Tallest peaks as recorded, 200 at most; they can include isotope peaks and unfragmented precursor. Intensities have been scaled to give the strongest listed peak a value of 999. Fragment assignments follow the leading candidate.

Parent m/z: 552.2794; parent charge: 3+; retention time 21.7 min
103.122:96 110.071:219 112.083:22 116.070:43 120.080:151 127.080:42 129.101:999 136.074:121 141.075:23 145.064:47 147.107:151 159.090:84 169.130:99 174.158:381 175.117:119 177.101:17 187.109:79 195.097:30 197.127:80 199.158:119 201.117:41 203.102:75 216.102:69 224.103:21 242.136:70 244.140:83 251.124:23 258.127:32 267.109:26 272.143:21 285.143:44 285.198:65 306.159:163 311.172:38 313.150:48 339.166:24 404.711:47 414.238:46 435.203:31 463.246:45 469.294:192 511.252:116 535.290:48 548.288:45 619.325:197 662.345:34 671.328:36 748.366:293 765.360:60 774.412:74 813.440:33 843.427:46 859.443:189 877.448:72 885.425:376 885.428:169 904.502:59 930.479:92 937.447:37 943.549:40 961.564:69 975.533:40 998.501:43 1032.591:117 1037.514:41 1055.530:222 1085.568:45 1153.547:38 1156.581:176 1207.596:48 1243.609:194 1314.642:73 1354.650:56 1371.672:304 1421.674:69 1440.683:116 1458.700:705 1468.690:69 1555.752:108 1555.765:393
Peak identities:
y1 +R	175.117
y2 +M	306.159
y3 +E	435.203
y4 +L	548.288
y5 +A	619.325
y6 +E	748.366
y7 +H	885.425
y8 +I	998.501
y9 +G	1055.530
y10 +T	1156.581
y11 +S	1243.609
y12 +A	1314.642
y13 +G	1371.672
y14 +S	1458.700
y15 +P	1555.752
b2 +VP	197.127
y9-H2O	1037.514
y13-NH3	1354.650
y14-H2O	1440.683
int. PSGA	313.150
immonium H	110.071
Rank 1: VPSGASTGIHEALEMR - 99%
PTMs: none; Formula: C69H115N21O24S; Calculated mass: 1653.8145 Da; Cleavages seen: 15 of 15; Termini: one end was not made by the enzyme; Order taken from the database: none

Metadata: Cleaved with trypsin.